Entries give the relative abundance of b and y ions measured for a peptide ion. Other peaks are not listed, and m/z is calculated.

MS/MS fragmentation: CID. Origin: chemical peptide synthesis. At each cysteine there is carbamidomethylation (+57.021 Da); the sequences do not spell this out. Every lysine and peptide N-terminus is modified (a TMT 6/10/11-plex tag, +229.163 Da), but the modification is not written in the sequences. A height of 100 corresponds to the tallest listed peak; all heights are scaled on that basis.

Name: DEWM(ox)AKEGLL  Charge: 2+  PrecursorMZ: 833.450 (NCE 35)
345.1971	47	b1
474.2397	53	b2
618.3284	28	b6++
660.3190	33	b3
661.3548	7	y9++
682.8497	58	b7++
711.3604	54	b8++
767.9024	100	b9++
788.5079	26	y5
807.3544	14	b4
859.5450	33	y6
878.3916	11	b5
1006.5804	11	y7
1192.6598	21	y8
1321.7024	18	y9

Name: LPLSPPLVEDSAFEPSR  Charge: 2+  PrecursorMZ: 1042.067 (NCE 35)
343.2543	32	b1
359.2037	8	y3
440.3070	3	b2
488.2463	2	y4
553.3911	13	b3
635.3148	2	y5
640.4232	39	b4
673.8329	2	y12++
706.3519	2	y6
722.3594	35	y13++
765.8754	3	y14++
793.3839	53	y7
870.9438	11	y16++
908.4108	9	y8
947.6127	3	b7
1046.6812	1	b8
1136.5219	5	y10
1175.7238	4	b9
1249.6060	4	y11
1290.7506	27	b10
1346.6587	12	y12
1443.7114	74	y13
1448.8198	2	b12
1530.7434	13	y14
1595.8882	2	b13
1643.8275	3	y15
1724.9308	12	b14
1740.8802	100	y16

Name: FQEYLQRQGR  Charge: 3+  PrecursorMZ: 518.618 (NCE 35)
175.1190	2	y1
232.1404	2	y2
360.1990	8	y3
377.2386	6	b1
379.2250	2	y6++
460.7567	100	y7++
505.2972	13	b2
525.2780	1	y8++
589.3073	7	y9++
597.8271	11	b7++
634.3398	55	b3
644.3587	2	y5
661.8564	6	b8++
690.3671	15	b9++
797.4031	17	b4
910.4872	5	b5

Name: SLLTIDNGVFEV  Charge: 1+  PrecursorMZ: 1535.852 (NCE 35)
430.2863	2	b2
543.3704	14	b3
644.4180	23	b4
757.5021	24	b5
872.5291	88	b6
986.5720	19	b7
1043.5934	41	b8
1106.5729	2	y10
1142.6619	85	b9
1289.7302	47	b10
1418.7728	100	b11

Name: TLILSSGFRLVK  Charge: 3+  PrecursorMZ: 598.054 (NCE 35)
331.2179	26	b1
372.7683	4	y4++
376.2757	83	y1
444.3019	35	b2
446.3025	4	y5++
474.8132	4	y6++
475.3441	83	y2
518.3292	17	y7++
557.3860	57	b3
561.8453	17	y8++
588.4282	100	y3
602.8662	26	b9++
618.3873	52	y9++
659.4082	22	b10++
670.4701	48	b4
674.9293	39	y10++
708.9424	17	b11++
731.4714	52	y11++
744.5293	4	y4
757.5021	26	b5
844.5341	9	b6
901.5556	22	b7
1048.6240	9	b8
1122.6832	4	y8
1235.7673	4	y9

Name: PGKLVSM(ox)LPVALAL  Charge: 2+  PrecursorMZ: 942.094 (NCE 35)
583.3813	4	y6
594.3647	8	b7++
650.9068	37	b8++
696.4655	1	y7
699.4332	5	b9++
741.5023	2	b3
748.9674	31	b10++
784.4860	100	b11++
841.0280	59	b12++
843.5009	1	y8
854.5864	4	b4
876.5465	73	b13++
953.6548	7	b5
1040.6869	2	b6
1187.7223	4	b7
1300.8063	15	b8
1496.9275	1	b10

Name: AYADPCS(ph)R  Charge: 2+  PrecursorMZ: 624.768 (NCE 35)
502.1479	13	y3
535.3077	1	b3
599.2007	36	y4
650.3347	100	b4

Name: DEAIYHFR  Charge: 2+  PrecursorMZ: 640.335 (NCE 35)
322.1874	10	y2
345.1971	72	b1
368.2005	1	y5++
403.7190	15	y6++
459.2463	20	y3
468.2403	2	y7++
474.2397	45	b2
479.7452	70	b6++
545.2769	56	b3
553.2794	27	b7++
622.3096	48	y4
658.3609	58	b4
735.3937	14	y5
806.4308	52	y6
821.4243	100	b5
935.4734	68	y7
958.4832	37	b6
1105.5516	26	b7

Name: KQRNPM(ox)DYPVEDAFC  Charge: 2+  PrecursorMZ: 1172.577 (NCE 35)
587.4281	5	b1
641.2236	43	y5
672.8765	24	b7++
715.4867	3	b2
754.4082	5	b8++
837.3447	14	y7
852.4688	8	b10++
871.5878	8	b3
916.9901	16	b11++
974.5036	89	b12++
985.6307	16	b4
1000.4081	100	y8
1010.0222	16	b13++
1082.6835	5	b5
1083.5564	19	b14++
1344.7458	92	b7
1359.5232	5	y11
1507.8092	14	b8

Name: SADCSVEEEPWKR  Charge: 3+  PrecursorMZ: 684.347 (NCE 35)
266.6920	1	y2++
317.2022	3	b1
388.2393	4	b2
408.2581	100	y4++
472.7794	52	y5++
503.2663	45	b3
532.3768	1	y2
537.3007	44	y6++
601.8220	3	y7++
651.3562	4	y8++
663.2969	4	b4
694.8722	4	y9++
750.3290	11	b5
774.8875	82	y10++
815.5089	14	y4
832.4010	8	y11++
849.3974	14	b6
867.9196	12	y12++
938.9612	22	b12++
944.5515	3	y5
978.4400	24	b7
1073.5941	2	y6
1107.4825	23	b8
1202.6367	2	y7
1236.5251	23	b9